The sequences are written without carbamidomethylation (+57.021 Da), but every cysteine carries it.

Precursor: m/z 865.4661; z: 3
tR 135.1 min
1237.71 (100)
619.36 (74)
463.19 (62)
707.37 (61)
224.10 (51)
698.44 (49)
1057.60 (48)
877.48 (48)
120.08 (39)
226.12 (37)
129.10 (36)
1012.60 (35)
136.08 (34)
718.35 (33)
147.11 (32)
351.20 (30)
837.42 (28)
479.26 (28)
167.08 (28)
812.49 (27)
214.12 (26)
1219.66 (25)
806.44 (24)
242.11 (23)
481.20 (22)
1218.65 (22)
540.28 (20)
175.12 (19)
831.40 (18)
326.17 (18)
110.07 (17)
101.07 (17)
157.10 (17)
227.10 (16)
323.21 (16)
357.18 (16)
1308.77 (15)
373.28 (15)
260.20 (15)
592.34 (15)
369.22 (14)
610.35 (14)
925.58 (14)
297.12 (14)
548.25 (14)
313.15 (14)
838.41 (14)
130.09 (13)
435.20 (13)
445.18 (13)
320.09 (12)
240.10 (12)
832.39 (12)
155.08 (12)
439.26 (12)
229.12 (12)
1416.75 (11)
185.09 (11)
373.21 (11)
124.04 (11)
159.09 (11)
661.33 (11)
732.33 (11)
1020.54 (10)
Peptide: (pyro)-QQGPSPPGVQLDVAPQSLNPEVLLK 99%
Modifications: cyclisation to pyroglutamate on the N-terminus; Calculated monoisotopic mass: 2593.3752 Da; Matched intensity: 53%; Bonds covered: 13 of 24; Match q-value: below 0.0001; Precursor neutral mass: 2593.376 Da; Order not shown by the fragments: Q1-Q2, P4-S5, P6-G8, Q10-A14, P15-Q16, P20-V22
What each peak is: immonium Q (101.07), y1-H2O (129.10), y1-NH3 (130.09), y1 (147.11), int. GPS-H2O (224.10), b2 (240.10), int. GPS (242.11), y2 (260.20), b3 (297.12), int. PQS (313.15), int. PEV (326.17), int. PPGV (351.20), int. QLD (357.18), y3 (373.28), int. PEVL (439.26), b5-H2O (463.19), int. PPGVQ (479.26), b5 (481.20), int. PQSLN (540.28), y11(2+) (619.36), y6 (698.44), b8 (732.33), y7 (812.49), b9 (831.40), y8 (925.58), y9 (1012.60), y20(2+) (1057.60), y11 (1237.71)

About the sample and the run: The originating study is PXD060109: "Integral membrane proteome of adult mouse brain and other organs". organism=Mus musculus. The protease here was trypsin.